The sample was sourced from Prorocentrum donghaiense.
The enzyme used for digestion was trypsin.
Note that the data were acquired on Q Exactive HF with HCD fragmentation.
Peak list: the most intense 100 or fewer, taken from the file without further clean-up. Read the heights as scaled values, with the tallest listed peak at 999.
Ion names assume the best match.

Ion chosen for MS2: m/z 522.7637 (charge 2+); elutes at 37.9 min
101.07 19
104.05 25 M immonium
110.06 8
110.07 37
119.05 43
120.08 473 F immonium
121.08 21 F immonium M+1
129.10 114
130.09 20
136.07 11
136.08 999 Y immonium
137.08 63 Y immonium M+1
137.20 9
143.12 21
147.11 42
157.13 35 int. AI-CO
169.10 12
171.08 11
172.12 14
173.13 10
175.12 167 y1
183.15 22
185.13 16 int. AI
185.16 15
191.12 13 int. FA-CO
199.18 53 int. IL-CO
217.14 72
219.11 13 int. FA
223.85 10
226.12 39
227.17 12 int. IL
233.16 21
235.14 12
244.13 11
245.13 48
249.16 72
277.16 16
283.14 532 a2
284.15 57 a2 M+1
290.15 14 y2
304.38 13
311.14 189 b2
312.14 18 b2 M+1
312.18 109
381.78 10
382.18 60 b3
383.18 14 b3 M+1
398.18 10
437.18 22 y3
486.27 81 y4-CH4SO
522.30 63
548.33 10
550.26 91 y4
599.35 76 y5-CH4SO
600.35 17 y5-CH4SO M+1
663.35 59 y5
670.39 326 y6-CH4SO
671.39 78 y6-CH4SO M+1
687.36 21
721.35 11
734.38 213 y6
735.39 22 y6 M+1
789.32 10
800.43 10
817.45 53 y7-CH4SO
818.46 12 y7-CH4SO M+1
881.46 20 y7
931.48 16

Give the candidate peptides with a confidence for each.
YFAILM(+15.99)DR (99%)

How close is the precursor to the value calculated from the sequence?
Calculation gives m/z 522.7628, hence an error of +1.8 ppm.

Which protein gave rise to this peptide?
Succinate--CoA ligase [ADP-forming] subunit beta, mitochondrial (PCOR1329_LOCUS61974, A0ABN9VWU7, Prorocentrum cordatum), residues 147 to 154.

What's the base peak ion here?
What appears at m/z 136.08 is Y immonium, namely the immonium ion of tyrosine.